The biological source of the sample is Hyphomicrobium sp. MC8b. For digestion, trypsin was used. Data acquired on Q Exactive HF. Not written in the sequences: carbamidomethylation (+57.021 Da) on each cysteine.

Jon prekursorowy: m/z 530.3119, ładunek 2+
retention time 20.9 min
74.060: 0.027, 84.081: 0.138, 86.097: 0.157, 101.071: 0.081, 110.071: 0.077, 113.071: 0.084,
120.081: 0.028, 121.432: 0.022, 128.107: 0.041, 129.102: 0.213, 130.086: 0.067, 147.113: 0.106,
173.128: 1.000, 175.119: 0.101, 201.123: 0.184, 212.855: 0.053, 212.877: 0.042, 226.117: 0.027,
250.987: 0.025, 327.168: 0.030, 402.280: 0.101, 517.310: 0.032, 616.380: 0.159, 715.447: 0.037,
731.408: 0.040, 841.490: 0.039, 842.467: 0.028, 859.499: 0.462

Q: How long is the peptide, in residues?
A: 10 amino acid residues.

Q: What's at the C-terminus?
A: K, lysine.

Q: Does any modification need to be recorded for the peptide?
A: None.

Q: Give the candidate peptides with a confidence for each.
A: TVGSVVDRVK [firm]

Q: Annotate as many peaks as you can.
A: 147.113 y(1)+ +K, 402.280 y(3)+ +RV, 517.310 y(4)+ +D, 616.380 y(5)+ +V, 715.447 y(6)+ +V, 859.499 y(8)+ +GS, 201.123 b(2)+ +TV, 129.102 y(1)-H2O+, 130.086 y(1)-NH3+, 841.490 y(8)-H2O+, 842.467 y(8)-NH3+, 327.168 b(4)-H2O+, 74.060 a(1)+, 173.128 a(2)+, 84.081 imm(K-NH3)

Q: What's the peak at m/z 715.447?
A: For m/z 715.447, the assignment is y(6)+: the last 6 residues (VVDRVK), charge 1+.

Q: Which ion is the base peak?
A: The peak at m/z 173.128 belongs to a(2)+, i.e. the first 2 residues (TV), charge 1+, minus CO.

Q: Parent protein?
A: Acyl carrier protein NodF (SAMN04488557_4116, A0A1I7NWR5, Hyphomicrobium facile), residues 67 to 76 (other genes whose proteins hold it: 1).

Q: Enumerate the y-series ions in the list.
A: y1, y3, y4, y5, y6 and y8.